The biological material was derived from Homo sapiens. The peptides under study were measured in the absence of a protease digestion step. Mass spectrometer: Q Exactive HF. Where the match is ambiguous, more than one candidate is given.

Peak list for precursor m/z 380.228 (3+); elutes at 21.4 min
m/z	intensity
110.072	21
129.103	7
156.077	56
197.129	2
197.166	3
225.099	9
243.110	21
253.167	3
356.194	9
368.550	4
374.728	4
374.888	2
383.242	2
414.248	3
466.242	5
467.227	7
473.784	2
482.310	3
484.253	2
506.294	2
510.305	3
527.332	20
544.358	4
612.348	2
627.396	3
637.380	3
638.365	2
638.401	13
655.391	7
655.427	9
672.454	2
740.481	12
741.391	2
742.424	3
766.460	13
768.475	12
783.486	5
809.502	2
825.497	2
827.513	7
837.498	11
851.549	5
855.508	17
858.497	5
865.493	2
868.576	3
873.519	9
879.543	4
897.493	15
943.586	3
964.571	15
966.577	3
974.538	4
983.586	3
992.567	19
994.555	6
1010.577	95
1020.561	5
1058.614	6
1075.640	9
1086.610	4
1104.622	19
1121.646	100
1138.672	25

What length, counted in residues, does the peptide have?
Number of residues: 9.

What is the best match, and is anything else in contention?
{"KLREKQLSH": "99%"}

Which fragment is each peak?
110.07 is imm(H); 156.08 is y1; 225.10 is y2-H2O; 243.11 is y2; 356.19 is y3; 383.24 is b6-H2O 2+; 414.25 is int REK; 466.24 is y4-H2O; 467.23 is y4-NH3; 484.25 is y4; 510.31 is b4-NH3; 527.33 is b4; 612.35 is y5; 638.40 is b5-NH3; 655.43 is b5; 741.39 is y6; 766.46 is b6-NH3; 783.49 is b6; 879.54 is b7-NH3; 897.49 is y7; 966.58 is b8-NH3; 992.57 is y8-H2O; 1010.58 is y8; 1138.67 is precursor

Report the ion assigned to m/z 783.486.
Peak at m/z 783.486, assigned b6: the first 6 residues (KLREKQ), charge 1+.

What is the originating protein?
Protein BEX1 (BEX1, Q9HBH7), residues 95 to 103 (other genes whose proteins hold it: 1).

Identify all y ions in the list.
y1, y2, y3, y4, y5, y6, y7 and y8.

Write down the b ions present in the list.
b4, b5 and b6.